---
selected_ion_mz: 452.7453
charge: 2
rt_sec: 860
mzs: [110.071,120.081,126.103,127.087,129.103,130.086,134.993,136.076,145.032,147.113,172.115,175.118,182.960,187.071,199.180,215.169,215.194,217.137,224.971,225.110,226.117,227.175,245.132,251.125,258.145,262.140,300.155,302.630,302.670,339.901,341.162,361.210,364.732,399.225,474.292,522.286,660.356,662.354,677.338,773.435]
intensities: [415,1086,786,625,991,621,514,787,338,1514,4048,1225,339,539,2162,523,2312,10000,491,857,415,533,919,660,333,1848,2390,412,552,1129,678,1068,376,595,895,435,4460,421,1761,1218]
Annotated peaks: 217.137 a2 | 660.356 y6 | 300.155 internal IGE | 262.140 y2 | 147.113 y1 | 773.435 y7 | 361.210 y3 | 129.103 y1-H2O | 245.132 b2 | 474.292 y4 | 130.086 y1-NH3 | 399.225 internal GELV | 187.071 internal GE
Proposed peptides:
1. MIGELVDK (confidence 99%)
Modified residues: none | Calculated mass: 903.4736 Da | Share of listed intensity explained: 53% | Bond coverage: 6 of 7 | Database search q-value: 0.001 | From protein: CobW C-terminal domain-containing protein (LOC100836558, I1IDJ6) | Location: 161-168

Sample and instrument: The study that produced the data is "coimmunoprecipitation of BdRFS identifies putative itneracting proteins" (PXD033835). The origin of the sample is Brachypodium distachyon. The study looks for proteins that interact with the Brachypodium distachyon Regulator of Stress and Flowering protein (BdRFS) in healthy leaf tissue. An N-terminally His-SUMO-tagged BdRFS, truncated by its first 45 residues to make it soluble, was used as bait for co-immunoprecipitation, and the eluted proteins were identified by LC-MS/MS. Sample details: material: leaf; health: healthy; extract: co-immunoprecipitation eluate, in-gel trypsin digest. Protease: trypsin. For these measurements the instrument was Q Exactive HF and fragmentation was done by HCD.